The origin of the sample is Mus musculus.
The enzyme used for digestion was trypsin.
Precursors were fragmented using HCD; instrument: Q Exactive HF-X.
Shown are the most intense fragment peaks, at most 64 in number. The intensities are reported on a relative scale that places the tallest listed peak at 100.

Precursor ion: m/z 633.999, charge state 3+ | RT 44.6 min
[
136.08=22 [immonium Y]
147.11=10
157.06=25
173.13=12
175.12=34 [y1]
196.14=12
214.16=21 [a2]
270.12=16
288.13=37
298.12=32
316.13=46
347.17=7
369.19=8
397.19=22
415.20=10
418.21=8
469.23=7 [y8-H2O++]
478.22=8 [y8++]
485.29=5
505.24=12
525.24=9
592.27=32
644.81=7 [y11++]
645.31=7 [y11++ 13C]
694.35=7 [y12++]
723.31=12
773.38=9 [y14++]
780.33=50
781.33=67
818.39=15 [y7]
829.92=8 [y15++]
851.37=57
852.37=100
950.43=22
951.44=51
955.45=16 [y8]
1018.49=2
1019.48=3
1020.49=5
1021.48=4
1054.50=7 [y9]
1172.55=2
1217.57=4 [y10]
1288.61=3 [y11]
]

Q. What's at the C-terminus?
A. That is arginine (R).

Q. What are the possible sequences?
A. QILSAVAYVHSQGYAHR
Estimated confidence: almost certain, 99%

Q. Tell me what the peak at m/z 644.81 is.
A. What appears at m/z 644.81 is y11++, namely the last 11 residues (AYVHSQGYAHR), charge 2+.

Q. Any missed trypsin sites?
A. Zero missed sites.

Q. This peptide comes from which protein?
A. Maternal embryonic leucine zipper kinase (Melk, Q61846), residues 115 to 131.

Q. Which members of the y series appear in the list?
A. y1, y7, y8, y9, y10, y11, y12, y14 and y15.